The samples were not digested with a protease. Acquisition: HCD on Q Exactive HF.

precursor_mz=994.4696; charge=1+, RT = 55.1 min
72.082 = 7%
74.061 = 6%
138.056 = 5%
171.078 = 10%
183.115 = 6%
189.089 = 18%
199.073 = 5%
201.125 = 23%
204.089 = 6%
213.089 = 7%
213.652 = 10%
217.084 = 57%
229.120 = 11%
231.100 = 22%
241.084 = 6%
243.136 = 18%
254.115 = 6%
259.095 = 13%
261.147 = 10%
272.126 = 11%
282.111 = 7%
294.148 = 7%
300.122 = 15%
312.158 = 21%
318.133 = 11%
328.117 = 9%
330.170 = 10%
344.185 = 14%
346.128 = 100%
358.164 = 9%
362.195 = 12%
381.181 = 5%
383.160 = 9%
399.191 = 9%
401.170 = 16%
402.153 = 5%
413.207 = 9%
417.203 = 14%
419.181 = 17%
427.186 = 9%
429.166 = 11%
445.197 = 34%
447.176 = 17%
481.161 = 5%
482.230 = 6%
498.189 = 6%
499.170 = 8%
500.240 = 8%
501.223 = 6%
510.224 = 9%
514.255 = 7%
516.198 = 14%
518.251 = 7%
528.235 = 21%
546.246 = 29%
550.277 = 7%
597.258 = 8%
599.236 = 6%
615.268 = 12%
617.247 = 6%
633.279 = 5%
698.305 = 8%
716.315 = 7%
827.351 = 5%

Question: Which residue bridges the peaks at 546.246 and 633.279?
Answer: Peak-to-peak difference 87.033; matches serine (S), residue mass 87.032.

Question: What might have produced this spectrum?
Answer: SEEVTSTEL
Confidence in the match: firm, 99%
Also possible: n/a

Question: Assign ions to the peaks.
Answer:
- 72.08: imm. V
- 74.06: imm. T
- 183.12: int(VT-H2O)
- 189.09: a2
- 201.13: int(VT)
- 213.09: int(TE-H2O)
- 217.08: b2
- 229.12: int(EV)
- 231.10: int(TE)
- 241.08: int(EE-H2O)
- 243.14: y2-H2O
- 259.10: int(EE)
- 261.15: y2
- 312.16: int(EVT-H2O)
- 318.13: a3
- 330.17: int(EVT)
- 344.19: y3-H2O
- 346.13: b3
- 358.16: int(EEV)
- 362.20: y3
- 417.20: a4
- 419.18: int(TSTE)
- 427.19: b4-H2O
- 445.20: b4
- 518.25: a5
- 528.24: b5-H2O
- 546.25: b5
- 550.28: y5
- 615.27: b6-H2O
- 633.28: b6
- 716.32: b7-H2O

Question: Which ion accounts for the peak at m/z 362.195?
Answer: m/z 362.195 = y3; the last 3 residues (TEL), charge 1+.